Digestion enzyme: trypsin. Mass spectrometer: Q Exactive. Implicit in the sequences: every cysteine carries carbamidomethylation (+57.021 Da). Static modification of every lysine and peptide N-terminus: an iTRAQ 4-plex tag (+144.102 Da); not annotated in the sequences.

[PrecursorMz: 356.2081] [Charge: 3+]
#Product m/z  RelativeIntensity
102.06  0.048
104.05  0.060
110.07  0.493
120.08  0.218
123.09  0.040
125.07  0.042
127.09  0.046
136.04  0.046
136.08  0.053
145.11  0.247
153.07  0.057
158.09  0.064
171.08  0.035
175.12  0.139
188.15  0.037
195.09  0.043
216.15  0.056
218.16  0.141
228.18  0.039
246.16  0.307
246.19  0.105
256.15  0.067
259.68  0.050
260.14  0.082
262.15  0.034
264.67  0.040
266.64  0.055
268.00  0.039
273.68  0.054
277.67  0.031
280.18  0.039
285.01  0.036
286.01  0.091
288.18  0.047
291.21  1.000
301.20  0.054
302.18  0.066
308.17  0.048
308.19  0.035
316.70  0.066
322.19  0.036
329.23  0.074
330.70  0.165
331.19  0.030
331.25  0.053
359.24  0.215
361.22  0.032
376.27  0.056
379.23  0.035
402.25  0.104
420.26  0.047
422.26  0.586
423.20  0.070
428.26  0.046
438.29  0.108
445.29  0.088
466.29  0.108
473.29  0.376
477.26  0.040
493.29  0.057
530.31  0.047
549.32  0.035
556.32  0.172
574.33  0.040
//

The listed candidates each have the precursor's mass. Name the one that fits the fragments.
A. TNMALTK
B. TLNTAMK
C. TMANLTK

Option B: TLNTAMK. Matched b and y ions stand at 2 for A, 7 for B and 2 for C.

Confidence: very likely
Assigned peaks:
291.21  y1+
422.26  y2+
493.29  y3+
246.16  b1+
359.24  b2+
473.29  b3+
574.33  b4+
556.32  b4-H2O+
218.16  a1+
331.25  a2+
445.29  a3+
104.05  imm M
145.11  tag ion